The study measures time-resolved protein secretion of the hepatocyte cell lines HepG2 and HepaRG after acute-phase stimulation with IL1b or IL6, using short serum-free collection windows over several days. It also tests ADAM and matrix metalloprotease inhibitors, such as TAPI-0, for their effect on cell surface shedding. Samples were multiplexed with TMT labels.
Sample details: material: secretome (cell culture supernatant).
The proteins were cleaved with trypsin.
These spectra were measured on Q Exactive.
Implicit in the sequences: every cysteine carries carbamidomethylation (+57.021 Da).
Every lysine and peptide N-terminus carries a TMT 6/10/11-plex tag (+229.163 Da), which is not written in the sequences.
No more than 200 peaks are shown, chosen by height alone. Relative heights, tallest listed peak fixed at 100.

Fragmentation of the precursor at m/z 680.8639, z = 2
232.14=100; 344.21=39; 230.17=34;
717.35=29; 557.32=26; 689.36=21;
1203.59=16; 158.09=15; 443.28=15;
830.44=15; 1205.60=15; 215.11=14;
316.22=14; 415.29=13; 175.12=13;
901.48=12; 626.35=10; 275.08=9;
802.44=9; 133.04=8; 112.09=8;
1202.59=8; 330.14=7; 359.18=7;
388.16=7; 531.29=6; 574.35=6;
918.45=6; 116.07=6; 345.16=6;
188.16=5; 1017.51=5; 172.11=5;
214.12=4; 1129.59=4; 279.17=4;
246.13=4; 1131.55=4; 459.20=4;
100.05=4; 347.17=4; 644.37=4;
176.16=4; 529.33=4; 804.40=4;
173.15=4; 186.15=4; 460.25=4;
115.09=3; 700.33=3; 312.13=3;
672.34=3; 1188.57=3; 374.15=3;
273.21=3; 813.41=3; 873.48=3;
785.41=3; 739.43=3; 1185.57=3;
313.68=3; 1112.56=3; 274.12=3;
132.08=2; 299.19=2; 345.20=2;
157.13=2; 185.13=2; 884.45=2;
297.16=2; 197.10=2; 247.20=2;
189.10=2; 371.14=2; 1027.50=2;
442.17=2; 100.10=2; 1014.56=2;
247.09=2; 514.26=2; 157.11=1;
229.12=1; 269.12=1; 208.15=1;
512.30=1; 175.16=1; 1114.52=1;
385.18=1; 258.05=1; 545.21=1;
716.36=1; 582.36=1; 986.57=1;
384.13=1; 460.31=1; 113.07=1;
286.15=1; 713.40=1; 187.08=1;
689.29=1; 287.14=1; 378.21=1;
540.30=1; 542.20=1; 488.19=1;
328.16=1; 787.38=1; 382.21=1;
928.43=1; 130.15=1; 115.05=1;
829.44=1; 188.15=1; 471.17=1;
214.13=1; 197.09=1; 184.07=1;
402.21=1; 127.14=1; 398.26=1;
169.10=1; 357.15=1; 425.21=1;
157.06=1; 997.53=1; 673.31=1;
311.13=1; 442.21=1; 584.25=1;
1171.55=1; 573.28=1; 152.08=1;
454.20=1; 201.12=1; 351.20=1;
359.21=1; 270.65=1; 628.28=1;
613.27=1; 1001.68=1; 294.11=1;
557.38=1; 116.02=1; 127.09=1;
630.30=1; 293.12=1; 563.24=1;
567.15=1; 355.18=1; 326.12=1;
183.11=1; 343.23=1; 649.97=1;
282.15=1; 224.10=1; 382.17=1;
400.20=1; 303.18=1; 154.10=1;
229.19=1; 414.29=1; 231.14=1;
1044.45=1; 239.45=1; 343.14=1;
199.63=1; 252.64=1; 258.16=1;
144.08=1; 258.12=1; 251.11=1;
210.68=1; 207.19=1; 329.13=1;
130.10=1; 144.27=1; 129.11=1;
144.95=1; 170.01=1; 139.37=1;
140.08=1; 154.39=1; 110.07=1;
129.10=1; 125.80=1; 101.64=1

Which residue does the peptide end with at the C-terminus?
R (arginine).

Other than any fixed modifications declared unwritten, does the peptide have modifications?
No.

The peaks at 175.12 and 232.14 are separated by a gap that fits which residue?
A residue mass of 57.02, that of glycine (G), matches the observed gap of 57.02.

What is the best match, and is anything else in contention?
NVNCLALDGR
Reliability: 0.99

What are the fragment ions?
y1+ = 175.12, y2+ = 232.14, y3+ = 347.17, y4+ = 460.25, y5+ = 531.29, y6+ = 644.37, y7+ = 804.40, y8+ = 918.45, y9+ = 1017.51, b1+ = 344.21, b2+ = 443.28, b3+ = 557.32, b4+ = 717.35, b5+ = 830.44, b6+ = 901.48, b7+ = 1014.56, b8+ = 1129.59, y1-H2O+ = 157.11, y1-NH3+ = 158.09, y2-H2O+ = 214.13, y2-NH3+ = 215.11, y3-NH3+ = 330.14, y5-NH3+ = 514.26, y7-NH3+ = 787.38, b3-NH3+ = 540.30, b4-NH3+ = 700.33, b5-NH3+ = 813.41, b6-NH3+ = 884.45, b7-NH3+ = 997.53, b8-NH3+ = 1112.56, a1+ = 316.22, a2+ = 415.29, a3+ = 529.33, a4+ = 689.36, a5+ = 802.44, a6+ = 873.48, a7+ = 986.57, int LA-CO = 157.13, int LA = 185.13, int LD-CO = 201.12, int VN = 214.12, int LD = 229.12, int CL-CO = 246.13, int NC-CO = 247.09, int CL = 274.12, int NC = 275.08, int CLA = 345.16, int VNC = 374.15, int NCL = 388.16, int NCLA = 459.20, imm. R-NH3 = 112.09, imm. R = 129.11, imm. C(cam) = 133.04, cleaved tag = 230.17, reporter = 127.14, reporter = 130.15

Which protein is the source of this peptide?
Quinone oxidoreductase PIG3 (TP53I3, Q53FA7), residues 225 to 234.